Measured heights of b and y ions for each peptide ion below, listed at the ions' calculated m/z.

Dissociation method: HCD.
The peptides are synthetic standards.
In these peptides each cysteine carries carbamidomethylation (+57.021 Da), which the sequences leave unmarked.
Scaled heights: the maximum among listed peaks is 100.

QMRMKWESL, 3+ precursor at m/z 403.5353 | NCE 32
<peaks>
132.10 [100] <y1>,
219.13 [35] <y2>,
338.18 [7] <b5^2+>,
416.21 [9] <b3>,
431.21 [9] <b6^2+>,
495.74 [4] <b7^2+>,
539.25 [13] <b8^2+>,
547.25 [90] <b4>,
675.34 [24] <b5>
</peaks>

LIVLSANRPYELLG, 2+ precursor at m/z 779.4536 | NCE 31
<peaks>
189.12 [19] <y2>,
227.18 [100] <b2>,
302.21 [3] <y3>,
326.24 [56] <b3>,
431.25 [2] <y4>,
439.33 [6] <b4>,
526.36 [3] <b5>,
564.33 [2] <b10^2+>,
628.85 [16] <b11^2+>,
691.37 [3] <y6>,
722.91 [3] <y13^2+>,
847.47 [4] <y7>,
867.54 [18] <b8>,
961.51 [12] <y8>,
1032.55 [17] <y9>,
1119.58 [53] <y10>,
1127.66 [4] <b10>,
1232.66 [32] <y11>,
1256.70 [38] <b11>,
1331.73 [32] <y12>,
1369.78 [26] <b12>
</peaks>

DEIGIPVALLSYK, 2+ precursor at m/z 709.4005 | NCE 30
<peaks>
147.11 [1] <y1>,
245.08 [34] <b2>,
310.18 [1] <y2>,
358.16 [11] <b3>,
397.21 [3] <y3>,
415.18 [56] <b4>,
445.77 [9] <y8^2+>,
502.31 [1] <y9^2+>,
510.29 [4] <y4>,
528.27 [8] <b5>,
587.37 [1] <y11^2+>,
623.38 [3] <y5>,
625.32 [1] <b6>,
694.41 [4] <y6>,
793.48 [1] <y7>,
795.42 [1] <b8>,
890.53 [100] <y8>,
908.51 [1] <b9>,
1003.62 [3] <y9>,
1060.64 [20] <y10>,
1173.72 [3] <y11>
</peaks>

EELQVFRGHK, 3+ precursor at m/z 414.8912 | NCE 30
<peaks>
147.11 [43] <y1>,
249.15 [3] <y4^2+>,
259.09 [13] <b2>,
284.17 [3] <y2>,
322.68 [35] <y5^2+>,
372.22 [100] <y6^2+>,
436.25 [75] <y7^2+>,
492.79 [81] <y8^2+>,
497.29 [7] <y4>,
557.31 [9] <y9^2+>,
644.36 [48] <y5>,
743.43 [67] <y6>,
871.49 [10] <y7>
</peaks>

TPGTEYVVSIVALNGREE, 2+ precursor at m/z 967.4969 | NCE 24
<peaks>
148.06 [3] <y1>,
199.11 [9] <b2>,
256.13 [7] <b3>,
277.10 [3] <y2>,
357.18 [17] <b4>,
433.20 [4] <y3>,
486.22 [35] <b5>,
490.23 [28] <y4>,
604.27 [56] <y5>,
649.28 [26] <b6>,
717.35 [41] <y6>,
748.35 [63] <b7>,
788.39 [85] <y7>,
829.45 [28] <b16^2+>,
847.42 [62] <b8>,
868.45 [8] <y16^2+>,
887.46 [90] <y8>,
893.97 [33] <b17^2+>,
916.97 [48] <y17^2+>,
934.45 [12] <b9>,
1000.54 [32] <y9>,
1047.54 [19] <b10>,
1087.57 [100] <y10>,
1146.60 [25] <b11>,
1186.64 [74] <y11>,
1217.64 [14] <b12>,
1285.71 [35] <y12>,
1330.73 [11] <b13>,
1444.77 [5] <b14>,
1448.77 [29] <y13>,
1501.79 [2] <b15>,
1577.82 [12] <y14>,
1678.86 [2] <y15>,
1735.89 [5] <y16>
</peaks>

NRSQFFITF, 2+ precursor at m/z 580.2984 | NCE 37
<peaks>
166.09 [58] <y1>,
243.62 [3] <b4^2+>,
267.13 [60] <y2>,
271.15 [5] <b2>,
317.16 [1] <b5^2+>,
358.18 [4] <b3>,
486.24 [30] <b4>,
497.76 [1] <b8^2+>,
633.31 [75] <b5>,
780.38 [100] <b6>,
893.46 [30] <b7>,
994.51 [5] <b8>
</peaks>

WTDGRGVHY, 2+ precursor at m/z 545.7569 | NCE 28
<peaks>
182.08 [13] <y1>,
288.13 [11] <b2>,
319.14 [31] <y2>,
344.68 [10] <y6^2+>,
402.19 [5] <y7^2+>,
403.16 [3] <b3>,
452.72 [17] <y8^2+>,
455.22 [100] <b8^2+>,
475.23 [2] <y4>,
616.28 [3] <b5>,
673.31 [2] <b6>,
688.35 [21] <y6>,
772.37 [39] <b7>,
803.38 [50] <y7>,
904.43 [54] <y8>,
909.43 [11] <b8>
</peaks>

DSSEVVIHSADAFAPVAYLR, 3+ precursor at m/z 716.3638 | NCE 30
<peaks>
175.12 [5] <y1>,
203.07 [6] <b2>,
288.20 [2] <y2>,
359.72 [46] <y6^2+>,
395.23 [5] <y7^2+>,
419.14 [5] <b4>,
451.27 [5] <y3>,
518.21 [6] <b5>,
522.30 [20] <y4>,
570.76 [8] <b11^2+>,
606.28 [5] <b12^2+>,
617.28 [3] <b6>,
621.37 [12] <y5>,
709.36 [7] <y13^2+>,
718.42 [100] <y6>,
730.36 [3] <b7>,
765.91 [3] <y14^2+>,
789.46 [23] <y7>,
815.44 [5] <y15^2+>,
864.98 [6] <y16^2+>,
867.42 [4] <b8>,
929.50 [2] <y17^2+>,
936.53 [10] <y8>,
954.45 [2] <b9>,
973.01 [8] <y18^2+>,
1007.57 [3] <y9>,
1025.49 [3] <b10>,
1122.59 [4] <y10>,
1140.52 [7] <b11>,
1211.55 [21] <b12>,
1280.66 [4] <y12>,
1358.62 [5] <b13>,
1429.66 [9] <b14>
</peaks>

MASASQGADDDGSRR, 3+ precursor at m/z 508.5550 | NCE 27
<peaks>
175.12 [3] <y1>,
203.08 [20] <b2>,
290.12 [3] <b3>,
353.17 [4] <y6^2+>,
474.71 [8] <y9^2+>,
538.74 [5] <y10^2+>,
582.26 [26] <y11^2+>,
617.77 [22] <y12^2+>,
661.29 [100] <y13^2+>,
675.27 [4] <b14^2+>,
696.81 [62] <y14^2+>
</peaks>